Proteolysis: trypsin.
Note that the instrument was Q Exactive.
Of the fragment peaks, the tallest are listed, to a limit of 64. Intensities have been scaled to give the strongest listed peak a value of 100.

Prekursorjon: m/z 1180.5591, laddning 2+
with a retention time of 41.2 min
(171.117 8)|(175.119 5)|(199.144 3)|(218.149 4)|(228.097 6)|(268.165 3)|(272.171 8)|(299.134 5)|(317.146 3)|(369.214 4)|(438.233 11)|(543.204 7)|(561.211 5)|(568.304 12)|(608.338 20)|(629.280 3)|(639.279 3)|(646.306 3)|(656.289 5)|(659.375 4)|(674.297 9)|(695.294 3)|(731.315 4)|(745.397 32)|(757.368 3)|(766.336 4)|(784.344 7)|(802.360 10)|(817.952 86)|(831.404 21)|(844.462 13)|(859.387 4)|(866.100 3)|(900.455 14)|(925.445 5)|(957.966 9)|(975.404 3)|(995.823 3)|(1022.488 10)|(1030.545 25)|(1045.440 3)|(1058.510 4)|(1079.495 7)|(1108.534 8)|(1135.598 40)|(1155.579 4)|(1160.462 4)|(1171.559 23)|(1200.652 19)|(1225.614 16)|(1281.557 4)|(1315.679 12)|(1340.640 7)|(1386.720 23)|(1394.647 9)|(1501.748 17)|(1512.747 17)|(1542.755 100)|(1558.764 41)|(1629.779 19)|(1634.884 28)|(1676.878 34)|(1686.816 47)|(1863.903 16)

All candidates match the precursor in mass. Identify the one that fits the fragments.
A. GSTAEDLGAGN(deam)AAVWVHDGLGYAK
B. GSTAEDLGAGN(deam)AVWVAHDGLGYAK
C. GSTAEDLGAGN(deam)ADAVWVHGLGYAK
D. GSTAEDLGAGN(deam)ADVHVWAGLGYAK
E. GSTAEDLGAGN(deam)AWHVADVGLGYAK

Answer: C

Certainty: high, 99%
Peaks accounted for: [(218.149, "y2"), (228.097, "b3-H2O"), (299.134, "b4-H2O"), (317.146, "b4"), (438.233, "y4"), (543.204, "b6-H2O"), (561.211, "b6"), (608.338, "y6"), (646.306, "a7"), (656.289, "b7-H2O"), (674.297, "b7"), (731.315, "b8"), (745.397, "y7"), (784.344, "b9-H2O"), (802.360, "b9"), (844.462, "y8"), (859.387, "b10"), (900.455, "y18^2+"), (957.966, "y19^2+"), (1022.488, "y20^2+"), (1030.545, "y9"), (1045.440, "b12"), (1108.534, "y22^2+"), (1160.462, "b13"), (1171.559, "parent-H2O^2+"), (1200.652, "y11"), (1315.679, "y12"), (1386.720, "y13"), (1501.748, "y14"), (1558.764, "y15"), (1629.779, "y16"), (1686.816, "y17")]